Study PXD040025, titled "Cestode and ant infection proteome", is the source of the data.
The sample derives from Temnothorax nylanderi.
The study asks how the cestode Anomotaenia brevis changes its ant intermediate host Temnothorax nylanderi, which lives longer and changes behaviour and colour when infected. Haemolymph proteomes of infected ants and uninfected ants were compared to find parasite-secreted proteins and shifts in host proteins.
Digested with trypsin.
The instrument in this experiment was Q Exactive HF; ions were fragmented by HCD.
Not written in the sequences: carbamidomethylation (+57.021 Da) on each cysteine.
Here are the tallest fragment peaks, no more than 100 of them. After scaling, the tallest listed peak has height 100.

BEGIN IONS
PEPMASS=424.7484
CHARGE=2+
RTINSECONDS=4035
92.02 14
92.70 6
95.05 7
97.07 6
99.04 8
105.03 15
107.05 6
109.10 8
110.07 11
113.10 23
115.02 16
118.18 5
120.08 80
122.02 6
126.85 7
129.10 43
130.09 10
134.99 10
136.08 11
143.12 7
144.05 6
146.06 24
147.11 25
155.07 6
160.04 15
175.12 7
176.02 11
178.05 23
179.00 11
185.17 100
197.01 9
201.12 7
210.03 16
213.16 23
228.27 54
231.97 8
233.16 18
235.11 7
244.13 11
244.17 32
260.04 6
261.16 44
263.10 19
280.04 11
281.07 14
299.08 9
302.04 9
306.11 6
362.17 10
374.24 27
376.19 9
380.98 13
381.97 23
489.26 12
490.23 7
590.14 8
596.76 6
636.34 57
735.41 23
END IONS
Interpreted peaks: 147.11 [y1]; 261.16 [y2]; 374.24 [y3]; 489.26 [y4]; 636.34 [y5]; 735.41 [y6]; 213.16 [b2]; 129.10 [y1-H2O]; 130.09 [y1-NH3]; 185.17 [a2]; 362.17 [int. VFD]; 376.19 [int. FDL]; 490.23 [int. FDLN]; 120.08 [immonium F]
Interpretation: IVFDLNK, 99%
Elemental formula: C40H65N9O11
Mass error: +2.2 ppm
Share of listed intensity explained: 46%
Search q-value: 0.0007